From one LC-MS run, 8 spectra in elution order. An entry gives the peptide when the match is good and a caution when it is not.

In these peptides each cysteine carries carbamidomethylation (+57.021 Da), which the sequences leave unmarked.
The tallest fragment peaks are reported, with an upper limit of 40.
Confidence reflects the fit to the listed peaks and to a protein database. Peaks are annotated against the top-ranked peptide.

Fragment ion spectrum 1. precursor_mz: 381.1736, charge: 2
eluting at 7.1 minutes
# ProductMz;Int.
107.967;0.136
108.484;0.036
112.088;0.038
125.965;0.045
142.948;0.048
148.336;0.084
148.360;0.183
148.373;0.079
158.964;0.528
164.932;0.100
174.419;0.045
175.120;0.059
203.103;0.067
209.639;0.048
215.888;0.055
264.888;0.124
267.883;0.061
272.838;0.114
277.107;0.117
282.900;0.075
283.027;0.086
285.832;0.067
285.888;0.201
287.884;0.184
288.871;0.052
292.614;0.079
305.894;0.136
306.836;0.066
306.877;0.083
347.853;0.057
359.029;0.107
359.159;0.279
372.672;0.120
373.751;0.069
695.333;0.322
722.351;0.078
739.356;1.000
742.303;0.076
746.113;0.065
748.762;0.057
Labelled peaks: no ion series assigned
Match: none found

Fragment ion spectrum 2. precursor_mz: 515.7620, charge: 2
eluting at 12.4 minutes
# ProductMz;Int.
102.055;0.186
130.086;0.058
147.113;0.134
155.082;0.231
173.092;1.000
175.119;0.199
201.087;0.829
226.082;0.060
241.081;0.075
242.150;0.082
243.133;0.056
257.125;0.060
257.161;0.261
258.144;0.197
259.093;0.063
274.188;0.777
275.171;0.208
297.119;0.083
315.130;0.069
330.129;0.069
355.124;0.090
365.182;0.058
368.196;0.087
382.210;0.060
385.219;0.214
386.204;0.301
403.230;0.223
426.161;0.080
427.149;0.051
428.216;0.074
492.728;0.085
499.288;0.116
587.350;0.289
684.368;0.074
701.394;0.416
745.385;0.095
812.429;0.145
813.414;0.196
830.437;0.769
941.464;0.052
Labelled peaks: immonium E 102.055; y1-NH3 130.086; y1 147.113; a2 173.092; b2 201.087; internal EE-H2O 241.081; internal LQ 242.150; internal QQ 257.125; y2-H2O 257.161; y2-NH3 258.144; internal EE 259.093; y2 275.171; internal ENA-H2O 297.119; internal ENA 315.130; b3 330.129; y3-H2O 385.219; y3-NH3 386.204; y3 403.230; b4-H2O 426.161; b4-NH3 427.149; internal ENAL 428.216; y4-NH3 499.288; y5 587.350; y6-NH3 684.368; y6 701.394; y7-H2O 812.429; y7-NH3 813.414; y7 830.437; y8-H2O 941.464
Match: AEENALQQK
Match confidence: fairly confident, 95%
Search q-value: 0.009

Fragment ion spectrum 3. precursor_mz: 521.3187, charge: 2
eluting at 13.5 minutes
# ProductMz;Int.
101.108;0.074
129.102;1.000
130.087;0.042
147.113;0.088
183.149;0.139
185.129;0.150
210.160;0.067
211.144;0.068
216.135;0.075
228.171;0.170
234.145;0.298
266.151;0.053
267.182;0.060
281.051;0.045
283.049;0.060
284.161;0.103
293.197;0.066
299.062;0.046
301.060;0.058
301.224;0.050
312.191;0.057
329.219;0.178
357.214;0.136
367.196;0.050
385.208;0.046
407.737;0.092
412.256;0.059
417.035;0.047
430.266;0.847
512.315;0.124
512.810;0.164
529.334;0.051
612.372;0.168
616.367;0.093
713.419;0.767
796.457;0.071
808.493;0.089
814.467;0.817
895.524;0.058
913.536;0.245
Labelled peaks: a1 101.108; y1-H2O 129.102; y1-NH3 130.087; y1 147.113; b2-H2O 210.160; b2-NH3 211.144; y2-H2O 216.135; b2 228.171; y2 234.145; internal PSV-H2O 266.151; internal PSV 284.161; a3 301.224; b3-NH3 312.191; b3 329.219; y7++ 357.214; internal VTPS 385.208; y8++ 407.737; y4-H2O 412.256; y4 430.266; precursor-H2O++ 512.315; precursor-NH3++ 512.810; y5 529.334; b6 612.372; y6 616.367; y7 713.419; y8-H2O 796.457; b8 808.493; y8 814.467; b9 895.524; y9 913.536
Match: KVTPSVPVSK
Match confidence: confident, 99%
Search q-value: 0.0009

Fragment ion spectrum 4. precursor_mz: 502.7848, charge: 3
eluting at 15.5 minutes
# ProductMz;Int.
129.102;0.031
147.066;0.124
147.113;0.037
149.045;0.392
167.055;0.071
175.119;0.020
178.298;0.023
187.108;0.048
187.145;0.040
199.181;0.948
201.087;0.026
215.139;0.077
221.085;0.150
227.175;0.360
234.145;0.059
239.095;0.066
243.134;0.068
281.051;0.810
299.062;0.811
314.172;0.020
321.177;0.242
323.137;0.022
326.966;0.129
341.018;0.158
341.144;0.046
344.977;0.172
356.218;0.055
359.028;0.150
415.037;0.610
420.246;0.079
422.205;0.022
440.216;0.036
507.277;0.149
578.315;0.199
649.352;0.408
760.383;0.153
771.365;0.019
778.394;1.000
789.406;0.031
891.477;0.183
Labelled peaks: no ion series assigned
Match: unassigned
A peptide near this m/z would explain some peaks: LLEAASVSSK (2+, m/z 502.78): y1 147.113; b2 227.175; y2 234.145; y3 321.177; b3 356.218; y4 420.246; y5 507.277; y6 578.315; y7 649.352; y8 778.394; y9 891.477

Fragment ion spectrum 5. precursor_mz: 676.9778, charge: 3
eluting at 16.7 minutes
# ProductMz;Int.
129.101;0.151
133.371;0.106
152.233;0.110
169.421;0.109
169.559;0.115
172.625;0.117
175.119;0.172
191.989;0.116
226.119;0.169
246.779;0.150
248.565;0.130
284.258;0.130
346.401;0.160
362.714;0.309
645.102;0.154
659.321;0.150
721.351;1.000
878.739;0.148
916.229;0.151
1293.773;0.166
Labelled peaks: no ion series assigned
Match: none found

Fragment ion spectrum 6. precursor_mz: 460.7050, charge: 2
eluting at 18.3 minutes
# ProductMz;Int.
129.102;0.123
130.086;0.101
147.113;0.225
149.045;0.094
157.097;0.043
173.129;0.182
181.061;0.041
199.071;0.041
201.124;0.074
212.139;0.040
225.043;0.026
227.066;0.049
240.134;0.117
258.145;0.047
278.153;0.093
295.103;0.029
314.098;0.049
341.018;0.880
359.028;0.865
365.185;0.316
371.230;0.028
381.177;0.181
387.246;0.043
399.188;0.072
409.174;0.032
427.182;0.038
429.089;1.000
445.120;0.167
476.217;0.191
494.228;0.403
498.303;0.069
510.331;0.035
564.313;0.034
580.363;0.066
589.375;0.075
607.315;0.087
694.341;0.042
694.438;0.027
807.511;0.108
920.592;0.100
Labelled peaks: y1-H2O 129.102; y1-NH3 130.086; y1 147.113; a2 199.071; b2 227.066; y2 278.153; b3 314.098; y3 365.185; a4 399.188; b4-H2O 409.174; b4 427.182; y4-H2O 476.217; y4 494.228; y5 607.315; y6 694.341
Match: (pyro)-QDSLESMK
Match confidence: confident, 99%
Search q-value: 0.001

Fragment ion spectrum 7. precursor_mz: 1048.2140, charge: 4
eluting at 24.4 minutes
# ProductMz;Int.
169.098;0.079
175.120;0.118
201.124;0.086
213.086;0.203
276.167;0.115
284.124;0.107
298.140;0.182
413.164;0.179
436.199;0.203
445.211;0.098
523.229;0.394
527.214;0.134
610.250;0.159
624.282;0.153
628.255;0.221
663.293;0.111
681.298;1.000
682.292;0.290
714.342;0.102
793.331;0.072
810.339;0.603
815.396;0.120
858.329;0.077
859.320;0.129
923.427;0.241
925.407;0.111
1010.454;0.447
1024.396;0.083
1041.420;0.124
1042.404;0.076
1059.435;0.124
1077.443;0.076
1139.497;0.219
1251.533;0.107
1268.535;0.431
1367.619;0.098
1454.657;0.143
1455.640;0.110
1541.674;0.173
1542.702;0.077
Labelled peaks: internal PA 169.098; y1 175.120; internal SL 201.124; b2-H2O 213.086; y2 276.167; internal PDA 284.124; internal PAE 298.140; internal PDAE 413.164; y3 436.199; internal PAEF 445.211; y4 523.229; internal PDAEN 527.214; y5 624.282; internal PDAENT 628.255; y6-H2O 663.293; y6 681.298; y7 810.339; b9-H2O 858.329; b9-NH3 859.320; y8 923.427; y9 1010.454; b11-NH3 1059.435; y10 1139.497; y11-NH3 1251.533; y11 1268.535; y12 1367.619; y13 1454.657; y14 1541.674
Match: ETSSDNGNASLPDAENTPAEFSSLTLSSVEESLEGTSCTR
Match confidence: fairly confident, 90%
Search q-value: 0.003

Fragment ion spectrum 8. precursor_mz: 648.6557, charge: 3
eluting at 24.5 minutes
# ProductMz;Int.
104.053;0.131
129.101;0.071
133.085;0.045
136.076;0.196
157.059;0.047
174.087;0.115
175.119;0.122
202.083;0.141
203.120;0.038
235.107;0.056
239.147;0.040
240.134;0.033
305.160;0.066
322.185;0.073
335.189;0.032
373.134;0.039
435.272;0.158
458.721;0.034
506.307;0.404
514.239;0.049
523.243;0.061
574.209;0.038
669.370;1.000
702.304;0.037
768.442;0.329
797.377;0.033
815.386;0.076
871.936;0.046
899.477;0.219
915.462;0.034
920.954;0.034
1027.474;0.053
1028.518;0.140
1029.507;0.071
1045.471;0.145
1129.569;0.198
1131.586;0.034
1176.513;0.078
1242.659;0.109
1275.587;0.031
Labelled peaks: immonium M 104.053; immonium Y 136.076; a2 174.087; y1 175.119; b2 202.083; internal YA 235.107; y2-NH3 305.160; y2 322.185; y5++ 335.189; internal DEQ 373.134; y3 435.272; b8++ 458.721; y4 506.307; b9-H2O++ 514.239; b9++ 523.243; b5 574.209; y5 669.370; b6 702.304; y6 768.442; b7-H2O 797.377; b7 815.386; y14++ 871.936; y7 899.477; y15++ 915.462; b9-H2O 1027.474; y8 1028.518; b9 1045.471; y9 1129.569; b10 1176.513; y10 1242.659; b11 1275.587
Match: NSDEQKITEMVYAIFR
Match confidence: confident, 99%
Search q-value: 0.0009

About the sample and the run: Organism: Mus musculus. Experimental condition: strain: HEK293T; extract: trypsin digest. Protein cleavage by trypsin. Source instrument: Orbitrap Fusion Lumos.